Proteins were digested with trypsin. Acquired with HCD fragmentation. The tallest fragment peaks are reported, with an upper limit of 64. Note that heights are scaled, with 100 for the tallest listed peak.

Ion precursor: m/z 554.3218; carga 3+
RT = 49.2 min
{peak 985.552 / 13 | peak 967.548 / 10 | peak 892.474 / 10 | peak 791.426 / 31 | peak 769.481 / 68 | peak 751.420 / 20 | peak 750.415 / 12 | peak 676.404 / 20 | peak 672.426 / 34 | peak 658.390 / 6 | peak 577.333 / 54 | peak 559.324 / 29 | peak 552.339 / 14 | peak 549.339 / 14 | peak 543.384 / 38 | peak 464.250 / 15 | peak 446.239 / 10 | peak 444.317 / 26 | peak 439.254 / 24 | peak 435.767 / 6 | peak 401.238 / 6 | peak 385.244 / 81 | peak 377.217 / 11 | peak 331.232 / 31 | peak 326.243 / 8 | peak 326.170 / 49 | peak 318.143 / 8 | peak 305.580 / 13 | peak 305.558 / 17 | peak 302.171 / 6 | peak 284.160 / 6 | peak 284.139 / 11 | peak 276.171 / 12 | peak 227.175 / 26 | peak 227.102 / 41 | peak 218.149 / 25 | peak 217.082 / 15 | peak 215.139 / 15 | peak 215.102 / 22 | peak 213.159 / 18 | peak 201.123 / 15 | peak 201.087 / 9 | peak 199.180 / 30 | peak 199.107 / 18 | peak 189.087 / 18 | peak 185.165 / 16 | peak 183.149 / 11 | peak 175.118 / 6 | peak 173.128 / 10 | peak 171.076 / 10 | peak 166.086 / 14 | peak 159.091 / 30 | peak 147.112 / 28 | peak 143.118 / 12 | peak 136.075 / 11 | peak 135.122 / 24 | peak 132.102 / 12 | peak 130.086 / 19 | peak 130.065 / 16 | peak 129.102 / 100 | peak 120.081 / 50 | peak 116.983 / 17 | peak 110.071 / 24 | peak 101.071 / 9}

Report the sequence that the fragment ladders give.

Taking the precursor at m/z 554.3218 with its charge of 3+, we get a neutral mass of 1659.944 Da.

We read the y series from the C-terminus, starting from water plus a proton (19.018):
y1 147.112: +128.094 = K
y2 218.149: +71.037 = A
y3 331.232: +113.083 = L/I
y4 444.317: +113.085 = L/I
y5 543.384: +99.067 = V
y6 672.426: +129.042 = E
y7 769.481: +97.055 = P
y9 985.552: +216.071 = a gap that could be D + T, or E + S
Gap between the last y ion and the whole peptide (MH+): 675.40 = a stretch that the mass alone does not identify

The b series is read from the N-terminus and starts from a proton (1.007):
b2 276.171: +275.164 = a gap that could be F + K
b3 377.217: +101.046 = T
b4 464.250: +87.033 = S
b5 577.333: +113.083 = L/I
b6 676.404: +99.071 = V
b7 791.426: +115.022 = D
b8 892.474: +101.048 = T

What the steps support is (275.164 Da)TSLVDTPEVLLAK; they leave the rest open. Any L could be I.

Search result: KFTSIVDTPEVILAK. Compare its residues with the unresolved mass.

KF accounts for the 275.164 gap (calc. 275.163).
Peptide mass: 1659.945 Da (calculated).

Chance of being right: 0.99
Ion assignments: [(120.081, "F immonium"), (129.102, "y(1)-H2O"), (130.086, "y(1)-NH3"), (147.112, "y(1)"), (171.076, "internal-TS-H2O"), (185.165, "internal-IV-CO"), (189.087, "internal-TS"), (199.107, "internal-TP"), (199.180, "internal-IL-CO"), (201.123, "y(2)-NH3"), (213.159, "internal-IV"), (215.102, "internal-VD"), (217.082, "internal-DT"), (218.149, "y(2)"), (227.102, "internal-PE"), (227.175, "internal-IL"), (276.171, "b(2)"), (284.160, "internal-TSI-H2O"), (302.171, "internal-TSI"), (326.170, "internal-PEV"), (326.243, "internal-VIL"), (331.232, "y(3)"), (377.217, "b(3)"), (385.244, "y(7)++"), (401.238, "internal-TSIV"), (435.767, "y(8)++"), (439.254, "internal-PEVI"), (444.317, "y(4)"), (446.239, "b(4)-H2O"), (464.250, "b(4)"), (543.384, "y(5)"), (549.339, "a(5)"), (552.339, "internal-PEVIL"), (559.324, "b(5)-H2O"), (577.333, "b(5)"), (658.390, "b(6)-H2O"), (672.426, "y(6)"), (676.404, "b(6)"), (769.481, "y(7)"), (791.426, "b(7)"), (892.474, "b(8)"), (967.548, "y(9)-H2O"), (985.552, "y(9)")]